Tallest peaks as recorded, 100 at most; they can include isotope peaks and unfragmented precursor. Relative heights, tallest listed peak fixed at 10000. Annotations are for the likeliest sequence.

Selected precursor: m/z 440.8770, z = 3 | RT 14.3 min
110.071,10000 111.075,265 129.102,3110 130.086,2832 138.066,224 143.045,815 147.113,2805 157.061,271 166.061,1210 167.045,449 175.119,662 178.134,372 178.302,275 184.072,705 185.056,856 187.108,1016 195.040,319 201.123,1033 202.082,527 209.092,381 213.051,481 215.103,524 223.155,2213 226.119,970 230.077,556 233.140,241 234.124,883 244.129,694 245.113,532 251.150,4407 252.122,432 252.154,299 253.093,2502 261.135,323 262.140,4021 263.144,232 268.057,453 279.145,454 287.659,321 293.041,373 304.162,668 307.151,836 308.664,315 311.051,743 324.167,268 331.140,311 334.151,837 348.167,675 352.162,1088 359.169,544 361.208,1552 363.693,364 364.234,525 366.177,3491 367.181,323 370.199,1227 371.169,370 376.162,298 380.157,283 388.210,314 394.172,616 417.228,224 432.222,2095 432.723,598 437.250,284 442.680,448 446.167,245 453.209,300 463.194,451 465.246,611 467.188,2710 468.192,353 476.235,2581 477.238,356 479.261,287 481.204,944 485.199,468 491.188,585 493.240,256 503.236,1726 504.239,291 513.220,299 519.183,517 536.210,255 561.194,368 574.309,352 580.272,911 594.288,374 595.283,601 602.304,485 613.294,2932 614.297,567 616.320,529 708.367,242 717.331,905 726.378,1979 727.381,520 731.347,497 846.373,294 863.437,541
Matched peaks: {"147.113": "y1", "262.140": "y2", "361.208": "y3", "476.235": "y4", "613.294": "y5", "307.151": "y5++", "726.378": "y6", "363.693": "y6++", "863.437": "y7", "432.222": "y7++", "230.077": "b2", "129.102": "y1-H2O", "130.086": "y1-NH3", "244.129": "y2-H2O", "245.113": "y2-NH3", "595.283": "y5-H2O", "708.367": "y6-H2O", "213.051": "b2-NH3", "202.082": "a2", "352.162": "int(HDV)", "364.234": "int(IHL)", "366.177": "int(DIH)", "388.210": "int(HLH)", "465.246": "int(LHDV)", "467.188": "int(HDVD)", "479.261": "int(DIHL)", "481.204": "int(DDIH)", "503.236": "int(HLHD)", "110.071": "imm(H)", "111.075": "imm(H) M+1", "263.144": "y2 M+1", "367.181": "int(DIH) M+1", "432.723": "y7++ M+1", "468.192": "int(HDVD) M+1", "477.238": "y4 M+1", "504.239": "int(HLHD) M+1", "614.297": "y5 M+1", "727.381": "y6 M+1"}
Candidate sequences:
* NDDIHLHDVDK (0.99)
Mods: none; Elemental formula: C55H85N17O21; Calculated monoisotopic mass: 1319.6106 Da; Bonds covered: 8 of 10; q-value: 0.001; Observed mass: 1319.609 Da; Order taken from the database: N1-D2, D3-I4

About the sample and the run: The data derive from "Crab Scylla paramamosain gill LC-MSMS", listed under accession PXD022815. The analysed material came from Scylla paramamosain. The protease used was trypsin. Instrument and fragmentation method: Orbitrap Fusion Lumos, HCD.